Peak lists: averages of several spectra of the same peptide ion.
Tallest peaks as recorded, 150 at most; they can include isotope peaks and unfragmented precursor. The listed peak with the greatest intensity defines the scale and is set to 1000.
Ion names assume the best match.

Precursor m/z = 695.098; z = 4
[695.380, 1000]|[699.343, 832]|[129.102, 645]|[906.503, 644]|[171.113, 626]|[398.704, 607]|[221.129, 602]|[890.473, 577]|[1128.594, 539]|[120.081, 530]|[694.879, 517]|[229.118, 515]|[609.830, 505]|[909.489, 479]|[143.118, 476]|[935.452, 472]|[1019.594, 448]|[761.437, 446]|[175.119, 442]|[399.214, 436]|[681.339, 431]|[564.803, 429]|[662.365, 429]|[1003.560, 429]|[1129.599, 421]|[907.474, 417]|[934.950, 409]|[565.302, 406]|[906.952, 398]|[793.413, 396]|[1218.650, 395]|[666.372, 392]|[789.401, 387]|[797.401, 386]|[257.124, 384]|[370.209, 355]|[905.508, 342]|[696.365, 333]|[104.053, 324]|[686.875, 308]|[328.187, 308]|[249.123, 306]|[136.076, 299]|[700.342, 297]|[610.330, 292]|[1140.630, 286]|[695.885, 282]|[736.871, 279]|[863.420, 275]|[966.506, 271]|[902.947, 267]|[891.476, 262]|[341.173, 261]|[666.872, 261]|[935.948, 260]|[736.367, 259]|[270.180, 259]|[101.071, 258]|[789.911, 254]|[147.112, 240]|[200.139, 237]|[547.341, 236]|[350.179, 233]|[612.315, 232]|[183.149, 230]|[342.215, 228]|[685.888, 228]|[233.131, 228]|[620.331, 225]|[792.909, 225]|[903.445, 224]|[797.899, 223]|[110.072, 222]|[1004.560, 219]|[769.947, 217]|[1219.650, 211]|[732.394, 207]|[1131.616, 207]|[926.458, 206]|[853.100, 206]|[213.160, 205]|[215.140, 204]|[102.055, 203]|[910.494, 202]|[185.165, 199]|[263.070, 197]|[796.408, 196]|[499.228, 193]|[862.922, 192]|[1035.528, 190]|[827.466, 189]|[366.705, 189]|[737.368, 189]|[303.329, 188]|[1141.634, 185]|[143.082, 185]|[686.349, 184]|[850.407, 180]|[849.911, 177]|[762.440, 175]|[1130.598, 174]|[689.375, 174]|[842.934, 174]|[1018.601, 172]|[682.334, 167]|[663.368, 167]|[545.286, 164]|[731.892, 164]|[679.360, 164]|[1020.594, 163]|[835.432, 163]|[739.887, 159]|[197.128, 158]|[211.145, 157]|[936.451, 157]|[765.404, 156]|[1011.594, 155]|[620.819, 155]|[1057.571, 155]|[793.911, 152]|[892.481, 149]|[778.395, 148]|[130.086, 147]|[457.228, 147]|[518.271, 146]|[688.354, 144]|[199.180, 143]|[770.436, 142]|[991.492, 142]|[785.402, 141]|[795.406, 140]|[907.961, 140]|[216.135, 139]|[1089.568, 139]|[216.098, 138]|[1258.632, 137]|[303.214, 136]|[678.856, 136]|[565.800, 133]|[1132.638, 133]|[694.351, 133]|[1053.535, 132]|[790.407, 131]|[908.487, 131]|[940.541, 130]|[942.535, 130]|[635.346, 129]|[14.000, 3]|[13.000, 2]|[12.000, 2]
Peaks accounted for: y1 at 175.119; y2 at 303.214; y4 at 547.341; y5 at 662.365; y6 at 761.437; y7 at 890.473; y8 at 1003.560; y9 at 1131.616; y10 at 1218.650; y10++ at 609.830; y11++ at 666.372; y12++ at 739.887; y13++ at 797.401; y14++ at 862.922; y16++ at 934.950; y17++ at 991.492; b4 at 499.228; b5 at 612.315; b6 at 699.343; b6++ at 350.179; b7 at 796.408; b7++ at 398.704; b8 at 909.489; b9 at 966.506; b10 at 1053.535; y3-NH3++ at 200.139; y13-CH4SO++ at 765.404; y16-CH4SO++ at 902.947; b2-CH4SO at 197.128; b6-CH4SO at 635.346; b6-H2O at 681.339; b6-H2O++ at 341.173; b7-CH4SO at 732.394; b7-H2O at 778.395; b10-H2O at 1035.528; b10-H2O++ at 518.271; a2 at 233.131; parent+++ at 926.458; int. LEVD at 457.228; immonium Q at 101.071; immonium E at 102.055; immonium M at 104.053; immonium H at 110.072; y10++ M+1 at 610.330; y5 M+1 at 663.368; y11++ M+1 at 666.872; b6-H2O M+1 at 682.334; b6 M+1 at 700.342; y6 M+1 at 762.440; y13++ M+1 at 797.899; y14++ M+1 at 863.420; y7 M+1 at 891.476; y7 M+2 at 892.481; y16-CH4SO++ M+1 at 903.445; b8 M+1 at 910.494; y16++ M+1 at 935.452; y16++ M+2 at 935.948; y16++ M+3 at 936.451; y8 M+1 at 1004.560; y9 M+1 at 1132.638; y10 M+1 at 1219.650
Rank 1: M[Oxidation]ITHISPLGSMDM[Oxidation]LSQLEVDMLKR
Confidence in the match: tentative, 50%
Could also be: M[Oxidation]ITHISPLGSM[Oxidation]DMLSQLEVDMLKR - tentative, 45%
These differ only in where the modification sits.
Taxon: Escherichia coli

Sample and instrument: Sample from Escherichia coli. MS2 fragmentation method: HCD.